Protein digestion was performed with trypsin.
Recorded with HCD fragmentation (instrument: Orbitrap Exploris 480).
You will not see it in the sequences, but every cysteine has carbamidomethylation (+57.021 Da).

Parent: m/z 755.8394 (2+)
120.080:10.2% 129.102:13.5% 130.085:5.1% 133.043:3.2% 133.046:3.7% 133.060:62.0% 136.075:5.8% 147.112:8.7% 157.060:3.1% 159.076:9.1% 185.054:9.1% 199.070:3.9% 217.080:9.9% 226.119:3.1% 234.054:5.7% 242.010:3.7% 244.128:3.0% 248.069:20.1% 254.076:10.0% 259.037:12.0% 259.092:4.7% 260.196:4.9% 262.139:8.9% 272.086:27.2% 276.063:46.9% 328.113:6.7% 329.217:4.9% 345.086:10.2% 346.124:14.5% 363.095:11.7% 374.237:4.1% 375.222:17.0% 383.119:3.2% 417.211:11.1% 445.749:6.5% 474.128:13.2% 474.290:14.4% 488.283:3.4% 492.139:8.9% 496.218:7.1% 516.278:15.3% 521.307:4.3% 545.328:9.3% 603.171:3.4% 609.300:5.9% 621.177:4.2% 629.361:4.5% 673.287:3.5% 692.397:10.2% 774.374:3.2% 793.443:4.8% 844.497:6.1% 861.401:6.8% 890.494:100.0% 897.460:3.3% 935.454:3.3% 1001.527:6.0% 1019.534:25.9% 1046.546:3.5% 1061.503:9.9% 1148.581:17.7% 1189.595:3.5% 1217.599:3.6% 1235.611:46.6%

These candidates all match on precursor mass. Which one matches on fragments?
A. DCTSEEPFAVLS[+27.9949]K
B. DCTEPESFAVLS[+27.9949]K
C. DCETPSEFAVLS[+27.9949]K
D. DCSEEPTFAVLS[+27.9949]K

D = DCSEEPTFAVLS[+27.9949]K. Number of matched b and y ions: 8 for A, 8 for B, 8 for C and 16 for D.

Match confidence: fairly high
Fragment annotation: 147.11 (y1); 262.14 (y2); 375.22 (y3); 474.29 (y4); 545.33 (y5); 692.40 (y6); 793.44 (y7); 890.49 (y8); 445.75 (y8²⁺); 1019.53 (y9); 1148.58 (y10); 1235.61 (y11); 276.06 (b2); 363.10 (b3); 492.14 (b4); 621.18 (b5); 129.10 (y1-H2O); 130.09 (y1-NH3); 244.13 (y2-H2O); 1001.53 (y9-H2O); 1217.60 (y11-H2O); 609.30 (y11-H2O²⁺); 345.09 (b3-H2O); 474.13 (b4-H2O); 603.17 (b5-H2O); 248.07 (a2); 199.07 (int SE-H2O); 217.08 (int SE); 259.09 (int EE); 328.11 (int SEE-H2O); 346.12 (int SEE); 417.21 (int PTFA); 516.28 (int PTFAV); 629.36 (int PTFAVL); 120.08 (imm. F); 133.04 (imm. C(cam))